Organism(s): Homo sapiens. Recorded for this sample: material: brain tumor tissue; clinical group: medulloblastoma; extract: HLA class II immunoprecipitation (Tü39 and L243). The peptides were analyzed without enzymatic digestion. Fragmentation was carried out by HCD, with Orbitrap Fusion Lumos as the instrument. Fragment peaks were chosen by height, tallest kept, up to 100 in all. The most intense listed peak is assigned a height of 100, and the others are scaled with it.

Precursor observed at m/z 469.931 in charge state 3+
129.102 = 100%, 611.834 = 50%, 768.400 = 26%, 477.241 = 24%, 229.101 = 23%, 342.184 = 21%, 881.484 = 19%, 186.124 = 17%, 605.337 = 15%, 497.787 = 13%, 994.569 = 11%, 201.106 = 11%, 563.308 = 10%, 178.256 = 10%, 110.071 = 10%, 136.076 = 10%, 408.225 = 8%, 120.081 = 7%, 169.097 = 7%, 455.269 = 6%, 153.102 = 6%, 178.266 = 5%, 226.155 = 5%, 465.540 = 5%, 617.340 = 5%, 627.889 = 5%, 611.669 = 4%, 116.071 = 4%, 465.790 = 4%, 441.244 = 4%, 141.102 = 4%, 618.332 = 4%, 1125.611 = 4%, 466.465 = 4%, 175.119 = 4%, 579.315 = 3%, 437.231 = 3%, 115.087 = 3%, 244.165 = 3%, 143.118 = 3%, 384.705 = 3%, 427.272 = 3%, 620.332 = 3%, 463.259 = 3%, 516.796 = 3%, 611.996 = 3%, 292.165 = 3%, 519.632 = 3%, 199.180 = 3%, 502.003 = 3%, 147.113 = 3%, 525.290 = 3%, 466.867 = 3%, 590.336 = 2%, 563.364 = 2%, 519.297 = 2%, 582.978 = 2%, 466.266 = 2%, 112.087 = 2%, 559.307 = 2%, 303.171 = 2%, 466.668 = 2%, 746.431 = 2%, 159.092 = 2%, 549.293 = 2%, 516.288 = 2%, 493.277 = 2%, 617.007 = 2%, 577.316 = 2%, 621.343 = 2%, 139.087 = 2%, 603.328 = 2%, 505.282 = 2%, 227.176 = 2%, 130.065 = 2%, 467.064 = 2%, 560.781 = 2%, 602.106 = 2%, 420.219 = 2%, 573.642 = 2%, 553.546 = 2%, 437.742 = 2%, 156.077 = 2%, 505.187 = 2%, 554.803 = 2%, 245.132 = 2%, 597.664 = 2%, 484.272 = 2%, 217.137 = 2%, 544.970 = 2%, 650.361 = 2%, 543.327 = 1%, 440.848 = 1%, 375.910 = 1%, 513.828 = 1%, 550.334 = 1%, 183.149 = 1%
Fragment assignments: 175.12: y1 +R, 420.22: y4 +GTS, 477.24: y5 +G, 605.34: y6 +K, 303.17: y6++, 768.40: y7 +Y, 384.71: y7++, 881.48: y8 +I, 441.24: y8++, 994.57: y9 +I, 497.79: y9++, 1125.61: y10 +M, 563.31: y10++, 611.83: y11++ +P, 408.23: y11+++, 186.12: b2 +GK, 617.34: b12++, 603.33: y11-NH3++, 169.10: b2-NH3, 342.18: PMI internal, 455.27: PMII internal, 618.33: PMIIY internal, 746.43: PMIIYK internal, 112.09: R-NH3 immonium, 136.08: Y immonium
ID: GKPMIIYKGGTSR [almost certain]
Formula: C62H106N18O17S | Theoretical neutral mass: 1406.7704 Da | Share of listed intensity explained: 45% | Cleavages seen: 9 of 12 | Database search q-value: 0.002 | Observed mass: 1406.771 Da | Residues the ladder does not order: G1-K2, G10-S12